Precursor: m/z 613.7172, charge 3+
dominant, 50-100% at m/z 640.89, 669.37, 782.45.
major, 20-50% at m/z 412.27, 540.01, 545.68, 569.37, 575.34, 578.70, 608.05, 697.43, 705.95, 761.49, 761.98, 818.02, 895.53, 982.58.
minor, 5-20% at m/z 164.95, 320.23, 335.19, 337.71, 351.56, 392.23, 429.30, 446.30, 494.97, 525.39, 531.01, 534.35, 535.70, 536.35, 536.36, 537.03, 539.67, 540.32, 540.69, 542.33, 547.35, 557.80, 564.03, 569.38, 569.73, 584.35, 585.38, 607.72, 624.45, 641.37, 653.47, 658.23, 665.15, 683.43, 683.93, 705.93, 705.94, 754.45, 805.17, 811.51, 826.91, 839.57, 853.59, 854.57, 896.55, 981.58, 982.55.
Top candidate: RAALQELLSKGLIKLVS 99%
Modified residues: none; Calculated mass: 1838.1353 Da; Mass error: -3.0 ppm; Intensity explained: 50%; Species: Mus musculus; Neutral mass: 1838.130 Da; Stretches of unproven order: R1-L4, K10-G11, V16-S17
Explained peaks: 335.19 is b6^2 | 412.27 is b4 | 429.30 is y8^2 | 446.30 is y4 | 540.32 is b5 | 575.34 is b11-H2O^2 | 584.35 is b11^2 | 607.72 is precursor-H2O^3 | 608.05 is precursor-NH3^3 | 640.89 is b12^2 | 669.37 is b6 | 697.43 is b13^2 | 705.93 is y13-NH3^2 | 754.45 is a7 | 761.49 is b14^2 | 761.98 is y14-H2O^2 | 782.45 is b7 | 818.02 is b15^2 | 839.57 is y8-H2O | 895.53 is b8 | 982.58 is b9

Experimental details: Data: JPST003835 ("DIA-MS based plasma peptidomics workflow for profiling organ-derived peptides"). The sample originates from Mus musculus. Experimental condition: material: liver; extract: endogenous peptide extract. No protease was added before measurement. The mass spectrometer was timsTOF HT.